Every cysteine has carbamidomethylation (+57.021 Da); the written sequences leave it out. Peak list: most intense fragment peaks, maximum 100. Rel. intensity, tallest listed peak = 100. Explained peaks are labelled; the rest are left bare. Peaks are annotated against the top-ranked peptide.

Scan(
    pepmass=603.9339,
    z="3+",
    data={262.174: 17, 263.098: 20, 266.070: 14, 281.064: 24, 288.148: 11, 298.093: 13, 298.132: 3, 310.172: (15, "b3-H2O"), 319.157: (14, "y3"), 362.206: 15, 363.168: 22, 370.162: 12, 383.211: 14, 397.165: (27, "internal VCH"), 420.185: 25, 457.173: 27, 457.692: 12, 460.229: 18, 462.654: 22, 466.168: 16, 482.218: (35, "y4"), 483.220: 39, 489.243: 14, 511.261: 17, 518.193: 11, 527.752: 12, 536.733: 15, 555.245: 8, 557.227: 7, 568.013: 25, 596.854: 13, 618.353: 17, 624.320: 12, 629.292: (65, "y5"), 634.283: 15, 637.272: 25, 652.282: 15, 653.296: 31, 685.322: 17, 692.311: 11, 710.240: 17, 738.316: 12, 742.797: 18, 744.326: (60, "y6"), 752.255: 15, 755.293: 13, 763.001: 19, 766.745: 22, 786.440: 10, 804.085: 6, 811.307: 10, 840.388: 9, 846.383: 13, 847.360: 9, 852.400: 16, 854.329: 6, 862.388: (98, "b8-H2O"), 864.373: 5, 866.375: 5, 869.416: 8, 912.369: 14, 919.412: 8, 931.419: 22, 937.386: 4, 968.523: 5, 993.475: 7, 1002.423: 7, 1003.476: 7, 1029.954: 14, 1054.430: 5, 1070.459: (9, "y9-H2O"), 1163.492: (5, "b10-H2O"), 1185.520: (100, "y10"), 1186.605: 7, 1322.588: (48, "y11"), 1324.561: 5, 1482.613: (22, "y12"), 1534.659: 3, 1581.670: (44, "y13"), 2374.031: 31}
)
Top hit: EVVCHPSAWDFYN(+0.98)GK
Estimated confidence: fairly high
Modifications: deamidation on N13
Formula: C82H112N20O25S
Intensity explained: 37%
Backbone bonds with an ion: 8 of 14
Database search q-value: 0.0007
Precursor neutral mass: 1808.780 Da
Residues the ladder does not order: E1-V2, P6-W9, N13-K15

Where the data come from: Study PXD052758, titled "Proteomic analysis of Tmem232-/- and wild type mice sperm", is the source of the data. Organism(s): Mus musculus. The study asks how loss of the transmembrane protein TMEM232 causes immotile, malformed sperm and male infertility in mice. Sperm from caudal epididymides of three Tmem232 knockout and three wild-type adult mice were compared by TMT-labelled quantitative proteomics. Experimental condition: material: sperm from caudal epididymis; time: 8 weeks old; multiplexed genotypes: Tmem232 knockout and wild type. Protease: trypsin. Analysis was carried out on timsTOF Pro. Fragments with a clear isotope pattern were recalculated as singly charged ions.